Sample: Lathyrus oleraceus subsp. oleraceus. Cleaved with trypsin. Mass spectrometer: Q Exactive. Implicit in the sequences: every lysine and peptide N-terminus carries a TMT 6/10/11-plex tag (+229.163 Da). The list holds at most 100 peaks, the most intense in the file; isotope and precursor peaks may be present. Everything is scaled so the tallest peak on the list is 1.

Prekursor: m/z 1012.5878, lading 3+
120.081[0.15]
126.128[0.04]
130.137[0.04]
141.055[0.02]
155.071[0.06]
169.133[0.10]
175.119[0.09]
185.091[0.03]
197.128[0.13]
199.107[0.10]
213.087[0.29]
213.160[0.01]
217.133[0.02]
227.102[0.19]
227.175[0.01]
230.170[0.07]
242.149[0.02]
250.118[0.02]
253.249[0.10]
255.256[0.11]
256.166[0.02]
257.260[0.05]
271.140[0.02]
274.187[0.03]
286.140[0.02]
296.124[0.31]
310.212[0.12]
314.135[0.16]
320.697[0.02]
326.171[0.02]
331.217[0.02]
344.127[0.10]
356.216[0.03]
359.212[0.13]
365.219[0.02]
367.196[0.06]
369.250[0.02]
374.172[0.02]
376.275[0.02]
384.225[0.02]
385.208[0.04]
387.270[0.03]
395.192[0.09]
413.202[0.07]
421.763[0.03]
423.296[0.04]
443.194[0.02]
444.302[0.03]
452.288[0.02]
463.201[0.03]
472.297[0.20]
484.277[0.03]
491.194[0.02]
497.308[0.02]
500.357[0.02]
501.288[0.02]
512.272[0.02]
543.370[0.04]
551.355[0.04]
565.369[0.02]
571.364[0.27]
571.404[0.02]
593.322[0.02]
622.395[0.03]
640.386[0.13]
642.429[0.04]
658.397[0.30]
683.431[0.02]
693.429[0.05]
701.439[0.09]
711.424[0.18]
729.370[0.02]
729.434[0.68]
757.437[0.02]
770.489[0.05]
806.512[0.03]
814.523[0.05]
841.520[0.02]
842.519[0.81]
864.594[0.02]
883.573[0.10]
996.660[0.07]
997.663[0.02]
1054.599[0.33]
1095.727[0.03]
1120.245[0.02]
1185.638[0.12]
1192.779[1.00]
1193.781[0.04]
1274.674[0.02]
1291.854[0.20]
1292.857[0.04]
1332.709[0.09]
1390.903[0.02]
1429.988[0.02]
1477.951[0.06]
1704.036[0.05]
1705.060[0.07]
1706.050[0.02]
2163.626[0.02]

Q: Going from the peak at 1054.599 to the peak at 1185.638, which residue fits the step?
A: The gap comes to 131.039. The residue that fits is methionine (M), residue mass 131.040.

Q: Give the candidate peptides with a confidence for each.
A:
  ELVSALPDMFPESVVPVLLQAALLVR | near certain, 99%

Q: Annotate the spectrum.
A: 1192.779 [y11]; 842.519 [b6]; 729.434 [b5]; 1054.599 [b8]; 296.124 [PES-H2O internal]; 658.397 [b4]; 213.087 [PD internal]; 571.364 [b3]; 472.297 [b2]; 1291.854 [y12]; 227.102 [PE internal]; 711.424 [b5-H2O]; 314.135 [PES internal]; 120.081 [immonium F]; 197.128 [VP internal]; 359.212 [b1]; 640.386 [b4-H2O]; 1185.638 [b9]; 310.212 [PVL internal]; 169.133 [VP-CO internal]; 883.573 [y8]; 199.107 [PE-CO internal]; 344.127 [PDM internal]; 175.119 [y1]; 701.439 [a5]; 1332.709 [b10]; 413.202 [PESV internal]; 230.170 [whole tag]; 996.660 [y9]; 1477.951 [y14]; 770.489 [y7]; 1704.036 [y16]; 814.523 [a6]; 130.137 [reporter]; 642.429 [y6]; 1292.857 [y12 M+1]; 126.128 [reporter]; 1193.781 [y11 M+1]; 543.370 [a3]; 551.355 [PVLLQ internal]; 423.296 [PVLL internal]; 1095.727 [y10]; 185.091 [PD-CO internal]; 444.302 [a2]; 387.270 [y3]; 274.187 [y2]; 622.395 [PVLLQA internal]; 491.194 [PDMF internal]; 326.171 [LPD internal]; 369.250 [AALL internal]; 331.217 [a1]; 997.663 [y9 M+1]; 256.166 [AAL internal]; 1390.903 [y13]; 242.149 [LQ internal]; 271.140 [QAA internal]; 500.357 [y4]; 384.225 [LQAA internal]; 374.172 [FPE internal]; 512.272 [PESVV internal]; 227.175 [LL internal]; 213.160 [LV internal]

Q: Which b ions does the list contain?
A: b1, b2, b3, b4, b5, b6, b8, b9 and b10.

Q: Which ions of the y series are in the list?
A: y1, y2, y3, y4, y6, y7, y8, y9, y10, y11, y12, y13, y14 and y16.

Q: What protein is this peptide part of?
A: Signal recognition particle subunit SRP72 (KIW84_072006, A0A9D4VM97, Pisum sativum), residues 336 to 361.

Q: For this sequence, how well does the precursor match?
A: The m/z calculates to 1012.5854, so the error is +2.4 ppm.